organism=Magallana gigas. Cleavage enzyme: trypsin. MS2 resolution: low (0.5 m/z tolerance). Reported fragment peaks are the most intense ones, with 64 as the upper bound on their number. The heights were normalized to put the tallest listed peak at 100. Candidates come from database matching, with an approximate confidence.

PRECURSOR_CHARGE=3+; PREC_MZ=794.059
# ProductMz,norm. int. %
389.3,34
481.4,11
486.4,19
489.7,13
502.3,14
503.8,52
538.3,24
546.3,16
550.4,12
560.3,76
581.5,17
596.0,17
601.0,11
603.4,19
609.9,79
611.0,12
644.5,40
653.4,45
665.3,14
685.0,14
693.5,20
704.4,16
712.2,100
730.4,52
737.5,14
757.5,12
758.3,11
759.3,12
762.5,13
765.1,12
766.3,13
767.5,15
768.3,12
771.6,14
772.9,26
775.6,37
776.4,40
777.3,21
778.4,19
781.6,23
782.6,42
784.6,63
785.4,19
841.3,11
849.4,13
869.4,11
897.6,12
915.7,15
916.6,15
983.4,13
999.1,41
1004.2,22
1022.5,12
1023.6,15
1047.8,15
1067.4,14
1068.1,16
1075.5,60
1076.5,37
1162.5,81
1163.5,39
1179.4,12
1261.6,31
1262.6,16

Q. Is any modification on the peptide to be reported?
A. The answer is no.

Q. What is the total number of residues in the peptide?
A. Residue count: 20.

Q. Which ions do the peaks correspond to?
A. {"550.4": "y4", "665.3": "y5", "849.4": "y7", "489.7": "y8++", "1075.5": "y9", "538.3": "y9++", "1162.5": "y10", "1261.6": "y11", "999.1": "y17++", "1067.4": "y18++", "712.2": "y18+++", "869.4": "b7", "503.8": "b8++", "560.3": "b9++", "609.9": "b10++", "653.4": "b11++", "766.3": "b13++", "644.5": "b11-H2O++", "757.5": "b13-H2O++", "1076.5": "y9 M+1", "1163.5": "y10 M+1", "1262.6": "y11 M+1"}

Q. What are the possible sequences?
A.
- FVHNENQHLVSPEALDFLDR - near certain

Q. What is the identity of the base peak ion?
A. m/z 712.2 is y18+++: the last 18 residues (HNENQHLVSPEALDFLDR), charge 3+.

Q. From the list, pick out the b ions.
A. b7, b8, b9, b10, b11 and b13.